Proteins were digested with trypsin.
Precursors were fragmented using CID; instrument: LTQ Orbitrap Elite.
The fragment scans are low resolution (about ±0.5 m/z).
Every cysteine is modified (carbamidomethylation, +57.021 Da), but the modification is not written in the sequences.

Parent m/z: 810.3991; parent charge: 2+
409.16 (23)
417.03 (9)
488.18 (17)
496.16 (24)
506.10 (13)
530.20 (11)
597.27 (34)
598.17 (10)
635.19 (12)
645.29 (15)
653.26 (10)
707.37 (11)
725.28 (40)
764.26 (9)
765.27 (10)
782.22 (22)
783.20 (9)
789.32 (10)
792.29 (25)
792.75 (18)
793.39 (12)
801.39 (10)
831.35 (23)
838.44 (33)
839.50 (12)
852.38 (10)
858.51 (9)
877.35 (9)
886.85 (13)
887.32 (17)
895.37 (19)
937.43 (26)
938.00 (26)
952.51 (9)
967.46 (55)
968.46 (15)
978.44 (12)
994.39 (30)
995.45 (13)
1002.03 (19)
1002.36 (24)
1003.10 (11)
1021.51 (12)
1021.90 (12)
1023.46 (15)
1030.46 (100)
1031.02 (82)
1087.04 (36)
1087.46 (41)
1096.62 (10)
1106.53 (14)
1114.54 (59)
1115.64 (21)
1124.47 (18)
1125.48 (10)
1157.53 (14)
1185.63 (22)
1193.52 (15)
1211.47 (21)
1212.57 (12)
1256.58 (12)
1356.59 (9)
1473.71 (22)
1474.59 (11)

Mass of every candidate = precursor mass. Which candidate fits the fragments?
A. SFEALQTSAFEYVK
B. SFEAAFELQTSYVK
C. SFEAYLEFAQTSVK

Candidate B: SFEAAFELQTSYVK.

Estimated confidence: firm
Fragment annotation: 409.16 y3+ | 417.03 b4-H2O+ | 488.18 b5-H2O+ | 496.16 y4+ | 506.10 b5+ | 597.27 y5+ | 598.17 y5+ isotope | 635.19 b6-H2O+ | 653.26 b6+ | 725.28 y6+ | 764.26 b7-H2O+ | 782.22 b7+ | 783.20 b7+ isotope | 801.39 precursor-H2O++ | 838.44 y7+ | 839.50 y7+ isotope | 877.35 b8-H2O+ | 895.37 b8+ | 967.46 y8+ | 968.46 y8+ isotope | 1023.46 b9+ | 1106.53 b10-H2O+ | 1114.54 y9+ | 1115.64 y9+ isotope | 1124.47 b10+ | 1125.48 b10+ isotope | 1185.63 y10+ | 1193.52 b11-H2O+ | 1211.47 b11+ | 1212.57 b11+ isotope | 1256.58 y11+ | 1356.59 b12-H2O+ | 1473.71 b13+ | 1474.59 b13+ isotope